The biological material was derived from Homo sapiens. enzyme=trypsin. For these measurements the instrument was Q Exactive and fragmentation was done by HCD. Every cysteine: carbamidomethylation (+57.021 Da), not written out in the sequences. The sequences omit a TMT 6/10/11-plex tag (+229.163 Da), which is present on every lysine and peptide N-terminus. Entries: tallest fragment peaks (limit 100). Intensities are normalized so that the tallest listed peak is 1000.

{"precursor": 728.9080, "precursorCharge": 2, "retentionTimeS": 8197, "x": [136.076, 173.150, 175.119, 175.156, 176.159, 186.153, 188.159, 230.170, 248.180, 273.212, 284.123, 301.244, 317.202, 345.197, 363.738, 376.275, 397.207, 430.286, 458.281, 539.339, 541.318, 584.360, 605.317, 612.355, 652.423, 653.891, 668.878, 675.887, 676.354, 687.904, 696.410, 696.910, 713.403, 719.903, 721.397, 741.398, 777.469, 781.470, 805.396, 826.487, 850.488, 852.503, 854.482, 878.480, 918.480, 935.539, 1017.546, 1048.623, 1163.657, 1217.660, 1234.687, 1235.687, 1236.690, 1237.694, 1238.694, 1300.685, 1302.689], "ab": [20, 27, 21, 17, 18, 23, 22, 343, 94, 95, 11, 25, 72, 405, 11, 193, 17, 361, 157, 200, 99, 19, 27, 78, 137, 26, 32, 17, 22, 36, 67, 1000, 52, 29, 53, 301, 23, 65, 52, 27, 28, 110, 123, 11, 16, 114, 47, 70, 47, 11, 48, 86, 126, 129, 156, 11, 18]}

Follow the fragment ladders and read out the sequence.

Precursor: m/z 728.9080; charge: 2+; neutral mass: 1455.801 Da.

Series: y; read from: C-terminus; start: water plus a proton (19.018):
y1 376.275: +357.257 = K(+229.16)
y2 539.339: +163.064 = Y
y3 652.423: +113.084 = L/I
y4 781.470: +129.047 = E
y5 852.503: +71.033 = A
Mass difference, last y ion to MH+: 604.31 = an unassigned stretch

b series, N-terminal residue first, counted from a proton (1.007):
b1 345.197: +344.190 = D with the terminal +229.16
b2 458.281: +113.084 = L/I
b3 605.317: +147.036 = M(+15.99)
b4 676.354: +71.037 = A
b5 805.396: +129.042 = E
b6 918.480: +113.084 = L/I
Mass difference, last b ion to MH+ minus H2O: 520.32 = a gap (could be K(+229.16) + Y, in either order)

The peptide comes out as DIM(ox)AEIYK, calculated mass 1455.805 Da. Telling L from I takes more than these masses.

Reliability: near certain, 99%
Fragment annotation:
ion	m/z
immonium Y	136.076
intact tag	230.170
a1	317.202
b1	345.197
y1	376.275
a2	430.286
b2	458.281
y2	539.339
b3-CH4SO	541.318
b3	605.317
b4-CH4SO	612.355
y3	652.423
b4	676.354
precursor-CH4SO++	696.910
precursor-H2O++	719.903
b5-CH4SO	741.398
y4	781.470
b5	805.396
y5	852.503
b6-CH4SO	854.482
b6	918.480
y6-CH4SO	935.539
b7-CH4SO	1017.546
y7-CH4SO	1048.623